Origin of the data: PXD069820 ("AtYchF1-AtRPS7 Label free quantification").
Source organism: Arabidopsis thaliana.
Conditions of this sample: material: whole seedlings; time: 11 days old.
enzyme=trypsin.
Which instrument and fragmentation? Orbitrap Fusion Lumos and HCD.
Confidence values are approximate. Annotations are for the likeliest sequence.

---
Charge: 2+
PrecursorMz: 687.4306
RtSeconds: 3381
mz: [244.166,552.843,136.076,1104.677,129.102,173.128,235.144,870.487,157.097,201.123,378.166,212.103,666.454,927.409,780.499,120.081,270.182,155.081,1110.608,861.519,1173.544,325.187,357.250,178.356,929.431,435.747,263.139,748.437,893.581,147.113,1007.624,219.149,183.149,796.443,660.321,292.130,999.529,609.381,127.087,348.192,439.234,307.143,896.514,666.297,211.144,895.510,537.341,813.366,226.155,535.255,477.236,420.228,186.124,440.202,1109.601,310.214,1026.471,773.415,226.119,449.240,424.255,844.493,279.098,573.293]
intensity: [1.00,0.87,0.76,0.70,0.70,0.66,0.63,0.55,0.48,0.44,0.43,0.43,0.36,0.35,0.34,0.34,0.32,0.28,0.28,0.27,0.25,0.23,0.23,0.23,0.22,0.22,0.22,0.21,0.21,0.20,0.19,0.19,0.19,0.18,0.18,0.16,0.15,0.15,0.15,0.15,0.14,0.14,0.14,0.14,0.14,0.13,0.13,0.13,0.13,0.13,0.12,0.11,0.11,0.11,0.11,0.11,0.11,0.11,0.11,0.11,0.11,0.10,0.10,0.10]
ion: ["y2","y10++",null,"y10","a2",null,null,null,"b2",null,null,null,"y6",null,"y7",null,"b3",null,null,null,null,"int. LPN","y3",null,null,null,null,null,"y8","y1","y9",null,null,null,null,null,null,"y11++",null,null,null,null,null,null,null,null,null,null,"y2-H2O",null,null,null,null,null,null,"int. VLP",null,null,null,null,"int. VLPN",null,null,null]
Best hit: GVLPNINPVLLPK [very high]
Modified residues: none
Elemental formula: C65H112N16O16
Mass error: +1.8 ppm
Share of listed intensity explained: 37%
Backbone bonds with an ion: 9 of 12
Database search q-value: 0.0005
Organism: Arabidopsis thaliana
Termini: one end was not made by the enzyme
Order not shown by the fragments: G1-V2, P8-L10